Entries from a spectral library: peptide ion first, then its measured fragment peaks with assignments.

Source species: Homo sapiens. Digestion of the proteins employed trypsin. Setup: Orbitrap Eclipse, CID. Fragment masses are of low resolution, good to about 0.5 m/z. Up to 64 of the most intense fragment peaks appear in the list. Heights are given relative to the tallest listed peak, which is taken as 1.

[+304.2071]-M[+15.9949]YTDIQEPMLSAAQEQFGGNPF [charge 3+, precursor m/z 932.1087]
mz[1201.6] = 1.000 (b7)
mz[1266.8] = 0.912 (b20++)
mz[1152.8] = 0.828 (b17++)
mz[819.5] = 0.584
mz[1202.6] = 0.521 (b7 M+1)
mz[772.1] = 0.506 (b10++)
mz[1015.2] = 0.463 (b15++)
mz[842.1] = 0.452 (b12-H2O++)
mz[886.7] = 0.364 (b13++)
mz[1267.7] = 0.348
mz[1331.6] = 0.330
mz[808.1] = 0.316
mz[715.5] = 0.308 (b9++)
mz[914.3] = 0.296
mz[857.6] = 0.281
mz[638.3] = 0.261 (y6)
mz[1181.3] = 0.255 (b18++)
mz[1072.5] = 0.254 (b6)
mz[1153.6] = 0.246
mz[944.5] = 0.240 (b5)
mz[1252.6] = 0.233 (y12)
mz[1542.8] = 0.209 (b10)
mz[1332.6] = 0.206
mz[1257.8] = 0.198 (b20-H2O++)
mz[1023.5] = 0.193 (y9)
mz[1094.5] = 0.191 (y10)
mz[904.6] = 0.188
mz[601.4] = 0.188
mz[766.4] = 0.179 (y7)
mz[895.4] = 0.166 (y8)
mz[815.3] = 0.161
mz[1073.5] = 0.159 (b6 M+1)
mz[1543.7] = 0.143 (b10 M+1)
mz[816.1] = 0.136
mz[818.5] = 0.134
mz[1203.6] = 0.134
mz[832.4] = 0.132
mz[1078.9] = 0.132 (b16++)
mz[990.4] = 0.131
mz[887.7] = 0.128
mz[791.5] = 0.126
mz[896.4] = 0.124
mz[1024.5] = 0.122 (y9 M+1)
mz[806.6] = 0.119 (b11-H2O++)
mz[773.1] = 0.118
mz[1253.6] = 0.116 (y12 M+1)
mz[877.7] = 0.114 (b13-H2O++)
mz[1182.1] = 0.112
mz[762.7] = 0.111
mz[758.5] = 0.108
mz[263.1] = 0.107 (y2)
mz[831.5] = 0.105 (b4)
mz[875.6] = 0.104
mz[888.6] = 0.103
mz[706.5] = 0.102
mz[801.4] = 0.101
mz[1165.6] = 0.101 (y11)
mz[910.8] = 0.099
mz[1006.6] = 0.099
mz[716.5] = 0.098
mz[451.4] = 0.098
mz[956.4] = 0.097
mz[491.3] = 0.095 (y5)
mz[788.5] = 0.094
Match confidence: 99%